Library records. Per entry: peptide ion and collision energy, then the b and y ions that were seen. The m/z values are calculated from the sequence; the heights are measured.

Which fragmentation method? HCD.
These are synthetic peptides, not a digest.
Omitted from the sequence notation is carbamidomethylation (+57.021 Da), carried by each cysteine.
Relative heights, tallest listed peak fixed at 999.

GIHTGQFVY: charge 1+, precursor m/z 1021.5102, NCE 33
308.172	999	b3
409.219	562	b4
466.241	225	b5
594.299	608	b6
741.368	763	b7
840.436	421	b8
851.405	340	y7

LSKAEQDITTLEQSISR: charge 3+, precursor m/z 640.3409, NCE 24
175.119	75	y1
201.123	126	b2
262.151	202	y2
295.666	28	y5^2
329.218	29	b3
360.188	32	y6^2
375.235	150	y3
386.695	158	b7^2
416.730	119	y7^2
443.237	113	b8^2
462.267	412	y4
467.254	149	y8^2
493.761	185	b9^2
517.777	145	y9^2
529.298	35	b5
544.285	86	b10^2
590.326	628	y5
600.827	79	b11^2
631.833	76	y11^2
657.357	80	b6
665.348	122	b12^2
719.368	999	y6
729.378	36	b13^2
772.384	450	b7
772.894	31	b14^2
832.452	420	y7
859.950	29	y15^2
885.468	214	b8
903.466	29	y16^2
933.500	448	y8
986.515	155	b9
1034.548	485	y9
1087.563	172	b10
1200.647	75	b11
1329.690	34	b12

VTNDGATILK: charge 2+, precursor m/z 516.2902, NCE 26
147.113	77	y1
201.123	393	b2
260.197	65	y2
315.166	13	b3
359.211	5	y7^2
373.281	27	y3
416.232	98	y8^2
430.193	37	b4
466.756	198	y9^2
474.329	51	y4
545.366	31	y5
602.387	200	y6
659.299	4	b7
717.414	281	y7
772.384	11	b8
831.457	999	y8
885.468	9	b9
932.505	387	y9

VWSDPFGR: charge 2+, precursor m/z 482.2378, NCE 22
232.140	11	y2
286.155	475	b2
373.187	36	b3
432.704	136	y7^2
476.262	270	y4
488.214	51	b4
591.289	96	y5
678.321	999	y6
864.400	102	y7

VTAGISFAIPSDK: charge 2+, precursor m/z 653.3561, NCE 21
147.113	14	y1
201.123	207	b2
262.140	12	y2
272.160	17	b3
329.182	115	b4
349.172	22	y3
442.266	271	b5
446.225	999	y4
529.298	62	b6
553.298	144	y11^2
559.309	133	y5
603.822	98	y12^2
630.346	155	y6
676.366	38	b7
747.404	141	b8
777.414	182	y7
860.488	295	b9
864.446	752	y8
957.540	8	b10
977.530	60	y9
1034.552	183	y10
1105.589	337	y11
1206.636	44	y12

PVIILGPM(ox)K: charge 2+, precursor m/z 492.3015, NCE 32
147.113	36	y1
197.128	999	b2
281.157	2	y5^2
294.148	25	y2
310.213	439	b3
337.699	3	y6^2
391.201	217	y3
394.241	3	y7^2
423.297	146	b4
448.222	469	y4
536.381	23	b5
561.307	366	y5
593.402	38	b6
674.391	277	y6
690.455	2	b7
787.475	465	y7
837.490	3	b8
886.543	102	y8

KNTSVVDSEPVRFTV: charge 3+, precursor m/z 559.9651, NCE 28
118.086	61	y1
219.134	22	y2
243.145	15	b2
315.184	34	b6^2
344.193	20	b3
359.716	626	y6^2
372.698	22	b7^2
416.214	46	b8^2
431.225	19	b4
467.753	13	y8^2
522.303	49	y4
530.293	244	b5
621.372	65	y5
629.362	159	b6
656.846	29	b12^2
718.425	999	y6
730.381	35	b13^2
744.389	192	b7
780.904	65	b14^2
831.421	112	b8
847.467	39	y7
934.499	30	y8
960.463	119	b9
1049.526	29	y9

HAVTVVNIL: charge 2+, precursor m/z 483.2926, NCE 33
132.102	143	y1
209.103	248	b2
245.186	131	y2
254.648	5	b5^2
304.182	39	b6^2
308.172	238	b3
361.203	5	b7^2
409.219	257	b4
417.745	18	b8^2
508.288	999	b5
607.356	652	b6
721.399	822	b7
834.483	39	b8